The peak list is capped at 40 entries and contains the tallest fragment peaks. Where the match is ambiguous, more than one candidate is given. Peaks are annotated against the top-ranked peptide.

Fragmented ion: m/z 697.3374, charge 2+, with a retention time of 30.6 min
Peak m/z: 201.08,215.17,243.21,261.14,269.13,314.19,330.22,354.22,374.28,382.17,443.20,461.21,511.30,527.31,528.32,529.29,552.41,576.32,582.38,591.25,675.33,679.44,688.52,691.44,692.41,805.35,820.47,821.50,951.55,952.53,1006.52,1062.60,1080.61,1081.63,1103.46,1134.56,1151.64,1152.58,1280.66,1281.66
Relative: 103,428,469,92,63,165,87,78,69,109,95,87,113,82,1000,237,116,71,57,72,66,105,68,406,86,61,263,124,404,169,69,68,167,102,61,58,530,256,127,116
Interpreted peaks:
y3: 374.28
y5: 528.32
y6: 691.44
y7: 820.47
y8: 951.55
y9: 1080.61
y10: 1151.64
y10++: 576.32
y11: 1280.66
b2: 243.21
b3: 314.19
b4: 443.20
y5-NH3: 511.30
y9-H2O: 1062.60
a2: 215.17
a6: 675.33
precursor-H2O++: 688.52
y5 isotope: 529.29
y6 isotope: 692.41
y7 isotope: 821.50
y8 isotope: 952.53
y9 isotope: 1081.63
y10 isotope: 1152.58
y11 isotope: 1281.66
Ranking:
- IEAEMEYPGNIK (0.99)
Formula: C61H96N14O21S; Matched intensity: 81%; Residues the ladder does not order: P8-G9, N10-K12

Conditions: Recorded for this sample: organism: enrichment culture (Acetobacterium wieringae and Comamonas sp.); material: cells; medium: H2/bicarbonate minimal medium; treatment: no isoprene; time: 10 days. Enzyme: trypsin. Fragmentation: HCD; instrument: Orbitrap Fusion Lumos. Fragment masses are of low resolution, good to about 0.5 m/z.